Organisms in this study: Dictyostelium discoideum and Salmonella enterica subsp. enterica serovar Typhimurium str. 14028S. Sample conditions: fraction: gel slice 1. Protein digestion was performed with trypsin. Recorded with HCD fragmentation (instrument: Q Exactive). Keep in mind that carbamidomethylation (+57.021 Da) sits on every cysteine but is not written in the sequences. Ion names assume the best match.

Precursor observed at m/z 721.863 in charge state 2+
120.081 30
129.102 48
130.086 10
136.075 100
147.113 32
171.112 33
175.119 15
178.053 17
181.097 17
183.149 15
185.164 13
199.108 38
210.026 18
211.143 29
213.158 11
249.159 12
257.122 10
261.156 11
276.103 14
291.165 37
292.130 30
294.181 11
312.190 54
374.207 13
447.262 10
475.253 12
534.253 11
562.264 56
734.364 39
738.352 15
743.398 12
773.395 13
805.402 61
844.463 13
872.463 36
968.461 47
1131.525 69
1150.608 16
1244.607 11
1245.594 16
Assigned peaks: {"147.113": "y1 +K", "291.165": "y3 +SG", "534.253": "y5 +QD", "734.364": "y7 +SL", "805.402": "y8 +A", "968.461": "y9 +Y", "1131.525": "y10 +Y", "1244.607": "y11 +L", "199.108": "b2 +TP", "312.190": "b3 +L", "475.253": "b4 +Y", "129.102": "y1-H2O", "130.086": "y1-NH3", "181.097": "b2-H2O", "294.181": "b3-H2O", "171.112": "a2", "183.149": "internal-PL-CO", "211.143": "internal-PL", "374.207": "internal-PLY", "136.075": "Imm-Y"}
Likeliest peptide: TPLYYASLQDSGK - 99%
PTMs: none; Formula: C65H99N15O22; Explained intensity: 65%; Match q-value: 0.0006; Residues whose order the peaks leave open: T1-P2, S7-L8, Q9-D10, S11-G12